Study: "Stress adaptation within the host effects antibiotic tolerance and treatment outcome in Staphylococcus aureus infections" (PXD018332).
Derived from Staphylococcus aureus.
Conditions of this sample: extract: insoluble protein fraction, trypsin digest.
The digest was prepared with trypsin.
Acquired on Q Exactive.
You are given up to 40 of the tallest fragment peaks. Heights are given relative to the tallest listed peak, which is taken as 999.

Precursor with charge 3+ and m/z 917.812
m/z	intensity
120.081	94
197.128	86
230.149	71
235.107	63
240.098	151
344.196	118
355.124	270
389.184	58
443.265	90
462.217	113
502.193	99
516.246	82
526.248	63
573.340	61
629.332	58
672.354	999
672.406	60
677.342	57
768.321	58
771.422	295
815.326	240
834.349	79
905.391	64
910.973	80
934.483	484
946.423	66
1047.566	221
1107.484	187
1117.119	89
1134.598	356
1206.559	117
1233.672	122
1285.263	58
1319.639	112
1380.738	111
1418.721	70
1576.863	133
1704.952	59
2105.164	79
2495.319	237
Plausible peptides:
1. EQDFQNAITKPVFVSLYVPIEGEK | 0.90
Mods: none | Elemental formula: C127H195N29O39 | Calculated mass: 2750.4167 Da | Matched intensity: 73% | Bond coverage: 11 of 23 | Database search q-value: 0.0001 | From protein: Ribosome maturation factor RimP (rimP, P67220) | Position in protein: 89-112 | Order not shown by the fragments: E1-I8, P11-V12, P19-I20, E21-K24
Peak annotations: 120.081 = immonium F | 197.128 = int PV | 230.149 = int TK | 240.098 = b2-H2O | 344.196 = int PVF | 355.124 = b3-H2O | 443.265 = int PVFV | 462.217 = y4 | 502.193 = b4-H2O | 526.248 = int PIEGE | 672.354 = y6 | 677.342 = b12-H2O^2 | 771.422 = y7 | 815.326 = b7-H2O | 934.483 = y8 | 946.423 = b8 | 1047.566 = y9 | 1134.598 = y10 | 1233.672 = y11 | 1380.738 = y12 | 1576.863 = y14 | 1704.952 = y15